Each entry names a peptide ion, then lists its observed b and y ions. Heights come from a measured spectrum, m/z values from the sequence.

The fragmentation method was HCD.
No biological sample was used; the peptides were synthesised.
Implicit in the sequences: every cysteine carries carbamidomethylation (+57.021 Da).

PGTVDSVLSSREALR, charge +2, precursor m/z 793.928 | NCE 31
1412.738;120 <b14>
1299.654;21 <b13>
1228.617;58 <b12>
1117.632;52 <y10>
931.532;34 <y8>
818.448;38 <y7>
769.409;24 <b8>
745.402;63 <y14²⁺>
731.416;16 <y6>
716.891;44 <y13²⁺>
706.873;14 <b14²⁺>
666.367;19 <y12²⁺>
656.325;37 <b7>
650.331;22 <b13²⁺>
616.833;37 <y11²⁺>
559.320;1000 <y10²⁺>
557.257;20 <b6>
488.283;37 <y4>
470.225;128 <b5>
359.240;115 <y3>
355.198;37 <b4>
288.203;20 <y2>
256.129;72 <b3>
175.119;274 <y1>
155.081;38 <b2>

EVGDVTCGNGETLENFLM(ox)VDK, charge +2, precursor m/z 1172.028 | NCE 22
1843.820;521 <y16>
1835.812;93 <b17>
1742.772;401 <y15>
1582.742;622 <y14>
1525.720;111 <y13>
1461.616;104 <b14>
1411.677;603 <y12>
1354.656;262 <y11>
1332.574;194 <b13>
1225.613;622 <y10>
1219.490;102 <b12>
1124.566;265 <y9>
1118.442;243 <b11>
1057.972;1000 <y19²⁺>
1029.461;80 <y18²⁺>
1011.482;504 <y8>
971.948;105 <y17²⁺>
932.378;130 <b9>
922.414;685 <y16²⁺>
882.439;537 <y7>
871.890;103 <y15²⁺>
768.396;292 <y6>
761.313;188 <b7>
621.328;438 <y5>
601.283;135 <b6>
508.244;603 <y4>
500.235;252 <b5>
401.167;107 <b4>
361.208;374 <y3>
262.140;517 <y2>
147.113;60 <y1>

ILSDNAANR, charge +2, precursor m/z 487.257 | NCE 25
860.422;122 <y8>
799.394;1 <b8>
747.338;1000 <y7>
685.352;1 <b7>
660.306;79 <y6>
614.314;5 <b6>
545.279;80 <y5>
543.277;4 <b5>
431.236;29 <y4>
430.715;84 <y8²⁺>
429.234;12 <b4>
374.173;29 <y7²⁺>
360.199;59 <y3>
330.657;1 <y6²⁺>
314.207;29 <b3>
289.162;18 <y2>
273.143;3 <y5²⁺>
227.175;379 <b2>
175.119;11 <y1>

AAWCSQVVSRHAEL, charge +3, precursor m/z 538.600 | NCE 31
1285.632;36 <y11>
1125.601;167 <y10>
1038.569;65 <y9>
910.510;233 <y8>
811.442;428 <y7>
771.878;127 <y13²⁺>
736.359;515 <y12²⁺>
712.374;363 <y6>
643.320;1000 <y11²⁺>
641.809;31 <b11²⁺>
625.342;55 <y5>
563.304;325 <y10²⁺>
519.788;34 <y9²⁺>
489.191;11 <b4>
469.241;55 <y4>
455.759;16 <y8²⁺>
406.225;33 <y7²⁺>
356.690;12 <y6²⁺>
332.182;14 <y3>
329.161;58 <b3>
143.081;279 <b2>
132.102;62 <y1>

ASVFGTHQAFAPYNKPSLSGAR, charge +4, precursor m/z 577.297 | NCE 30
1189.632;26 <y11>
1117.542;18 <b11>
1092.580;20 <y10>
1046.505;44 <b10>
1025.019;13 <y19²⁺>
951.484;32 <y18²⁺>
929.516;63 <y9>
899.437;31 <b9>
872.450;27 <y16²⁺>
828.400;24 <b8>
815.473;55 <y8>
803.920;74 <y15²⁺>
745.715;122 <y21³⁺>
739.891;131 <y14²⁺>
716.704;253 <y20³⁺>
704.373;83 <y13²⁺>
687.378;1000 <y7>
683.682;780 <y19³⁺>
634.659;315 <y18³⁺>
630.838;140 <y12²⁺>
615.652;43 <y17³⁺>
595.320;501 <y11²⁺>
590.326;56 <y6>
581.969;110 <y16³⁺>
559.275;34 <b11²⁺>
546.793;39 <y10²⁺>
523.756;15 <b10²⁺>
465.262;49 <y9²⁺>
450.222;19 <b9²⁺>
420.895;10 <y12³⁺>
408.240;69 <y8²⁺>
405.213;18 <b4>
397.216;155 <y11³⁺>
390.210;41 <y4>
344.193;116 <y7²⁺>
303.178;15 <y3>
258.145;57 <b3>
175.119;24 <y1>
159.076;163 <b2>

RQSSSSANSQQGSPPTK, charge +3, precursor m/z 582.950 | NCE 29
1043.512;70 <y10>
1033.466;247 <b10>
929.469;120 <y9>
905.407;196 <b9>
842.437;118 <y8>
818.375;605 <b8>
714.378;572 <y7>
704.332;521 <b7>
633.295;273 <b6>
609.777;112 <b12²⁺>
586.320;1000 <y6>
581.266;127 <b11²⁺>
546.263;121 <b5>
529.298;108 <y5>
517.237;102 <b10²⁺>
459.231;79 <b4>
453.207;426 <b9²⁺>
442.266;949 <y4>
409.691;118 <b8²⁺>
345.213;140 <y3>

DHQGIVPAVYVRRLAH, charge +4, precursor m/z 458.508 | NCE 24
650.326;67 <b6>
640.883;50 <y11²⁺>
591.349;1000 <y10²⁺>
559.318;10 <b15³⁺>
551.257;323 <b5>
542.822;71 <y9²⁺>
507.304;31 <y8²⁺>
459.246;67 <b9²⁺>
438.173;74 <b4>
427.591;17 <y11³⁺>
394.568;307 <y10³⁺>
381.152;17 <b3>
276.132;10 <b5²⁺>
253.093;39 <b2>
156.077;64 <y1>

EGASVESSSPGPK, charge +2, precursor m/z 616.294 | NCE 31
974.479;116 <y10>
887.447;430 <y9>
788.378;1000 <y8>
659.336;584 <y7>
572.304;135 <y6>
485.272;98 <y5>
444.227;85 <y9²⁺>
398.240;173 <y4>
345.140;134 <b4>
258.108;154 <b3>
244.166;50 <y2>
187.071;62 <b2>
147.113;117 <y1>

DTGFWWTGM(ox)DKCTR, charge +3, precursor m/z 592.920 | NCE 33
1356.582;16 <y10>
1170.503;158 <y9>
984.424;500 <y8>
883.376;353 <y7>
826.355;47 <y6>
780.840;339 <y12²⁺>
752.329;134 <y11²⁺>
678.795;747 <y10²⁺>
671.282;50 <b11²⁺>
607.251;71 <b5>
585.755;1000 <y9²⁺>
564.292;295 <y4>
492.716;641 <y8²⁺>
442.192;296 <y7²⁺>
436.197;177 <y3>
421.172;80 <b4>
413.681;56 <y6²⁺>
340.163;13 <y5²⁺>
282.650;12 <y4²⁺>
276.167;75 <y2>
274.103;280 <b3>
217.082;444 <b2>
175.119;110 <y1>

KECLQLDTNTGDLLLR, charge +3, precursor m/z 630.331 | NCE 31
1117.585;101 <y10>
1102.520;115 <b9>
1002.558;122 <y9>
988.477;154 <b8>
901.510;308 <y8>
887.429;362 <b7>
787.467;535 <y7>
772.402;264 <b6>
686.420;1000 <y6>
659.318;483 <b5>
629.398;300 <y5>
602.287;165 <b10²⁺>
531.260;297 <b4>
514.371;379 <y4>
494.742;91 <b8²⁺>
444.218;44 <b7²⁺>
418.175;126 <b3>
401.287;255 <y3>
330.163;206 <b5²⁺>
288.203;237 <y2>
258.145;90 <b2>
175.119;255 <y1>